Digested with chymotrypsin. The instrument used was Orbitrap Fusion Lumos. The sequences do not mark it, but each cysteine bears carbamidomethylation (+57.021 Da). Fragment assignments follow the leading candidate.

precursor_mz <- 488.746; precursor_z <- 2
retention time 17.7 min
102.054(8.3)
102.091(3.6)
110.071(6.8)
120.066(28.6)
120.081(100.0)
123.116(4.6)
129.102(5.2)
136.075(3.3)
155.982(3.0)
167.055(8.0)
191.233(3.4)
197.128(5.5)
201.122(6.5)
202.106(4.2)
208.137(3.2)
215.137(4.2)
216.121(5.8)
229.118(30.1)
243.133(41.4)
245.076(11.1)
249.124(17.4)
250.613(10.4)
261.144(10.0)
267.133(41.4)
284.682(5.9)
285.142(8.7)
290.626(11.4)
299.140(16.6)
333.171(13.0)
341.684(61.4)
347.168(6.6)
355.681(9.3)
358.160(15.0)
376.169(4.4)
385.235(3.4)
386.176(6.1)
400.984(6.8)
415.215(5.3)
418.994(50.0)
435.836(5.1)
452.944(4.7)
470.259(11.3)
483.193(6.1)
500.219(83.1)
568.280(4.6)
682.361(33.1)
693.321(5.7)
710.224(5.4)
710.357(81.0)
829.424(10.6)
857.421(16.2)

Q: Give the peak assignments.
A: y1 = 120.066; y2 = 267.133; b3 = 386.176; b4 = 500.219; b4^2+ = 250.613; b5^2+ = 299.140; b6 = 710.357; b6^2+ = 355.681; b7 = 857.421; y1-H2O = 102.054; y2-H2O = 249.124; b4-NH3 = 483.193; b5-NH3^2+ = 290.626; b6-NH3^2+ = 347.168; a6 = 682.361; a7 = 829.424; imm F = 120.081

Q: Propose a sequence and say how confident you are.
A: NDRNPLFT, probability 0.99

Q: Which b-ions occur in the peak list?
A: b3, b4, b5, b6 and b7.

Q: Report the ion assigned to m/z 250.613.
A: Peak m/z 250.613 -> b4^2+: the first 4 residues (NDRN), charge 2+.

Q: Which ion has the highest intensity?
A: The ion observed at m/z 120.081 is imm F. It represents the immonium ion of phenylalanine.